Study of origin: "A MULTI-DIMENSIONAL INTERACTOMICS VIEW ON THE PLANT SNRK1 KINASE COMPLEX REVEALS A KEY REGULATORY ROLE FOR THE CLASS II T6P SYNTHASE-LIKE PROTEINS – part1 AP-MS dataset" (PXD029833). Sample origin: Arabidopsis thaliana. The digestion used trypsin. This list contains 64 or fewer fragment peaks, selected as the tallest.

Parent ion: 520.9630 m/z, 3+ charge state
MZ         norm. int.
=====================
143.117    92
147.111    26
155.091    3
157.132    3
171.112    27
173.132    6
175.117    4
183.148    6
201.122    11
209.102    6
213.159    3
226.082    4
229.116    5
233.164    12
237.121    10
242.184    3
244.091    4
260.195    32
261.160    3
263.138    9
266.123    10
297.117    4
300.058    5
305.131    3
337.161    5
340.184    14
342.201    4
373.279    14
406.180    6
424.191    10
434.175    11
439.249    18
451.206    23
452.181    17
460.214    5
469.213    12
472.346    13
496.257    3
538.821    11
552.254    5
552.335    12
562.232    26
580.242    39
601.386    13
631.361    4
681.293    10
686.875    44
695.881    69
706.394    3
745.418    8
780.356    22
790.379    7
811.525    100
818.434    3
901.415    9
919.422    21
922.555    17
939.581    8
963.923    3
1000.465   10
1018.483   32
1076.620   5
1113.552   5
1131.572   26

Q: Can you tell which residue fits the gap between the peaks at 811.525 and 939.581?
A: That is a gap of 128.056, so it matches glutamine (Q) (residue mass 128.059).

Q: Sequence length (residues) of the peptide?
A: 14 amino acid residues.

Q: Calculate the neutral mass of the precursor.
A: 1559.867 Da, obtained as 3 × (m/z − 1.00728).

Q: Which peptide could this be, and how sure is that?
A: AVENAHQPIEVILK (confidence 99%)

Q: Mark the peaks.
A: a2 at 143.117 | y1 at 147.111 | b2 at 171.112 | internal VE-CO at 201.122 | internal AH at 209.102 | internal VI at 213.159 | internal EN-H2O at 226.082 | internal VE at 229.116 | y2-H2O at 242.184 | internal EN at 244.091 | y2 at 260.195 | internal HQ at 266.123 | internal AHQ at 337.161 | internal PIE at 340.184 | internal IEV at 342.201 | y3 at 373.279 | internal PIEV at 439.249 | y4 at 472.346 | y9²⁺ at 538.821 | internal PIEVI at 552.335 | y5 at 601.386 | y11²⁺ at 631.361 | y12-H2O²⁺ at 686.875 | y12²⁺ at 695.881 | y13²⁺ at 745.418 | y7 at 811.525 | y8-NH3 at 922.555 | y8 at 939.581

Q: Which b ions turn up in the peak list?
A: b2.

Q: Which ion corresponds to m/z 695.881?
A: The peak at m/z 695.881 comes from y12²⁺, that is, the last 12 residues (ENAHQPIEVILK), charge 2+.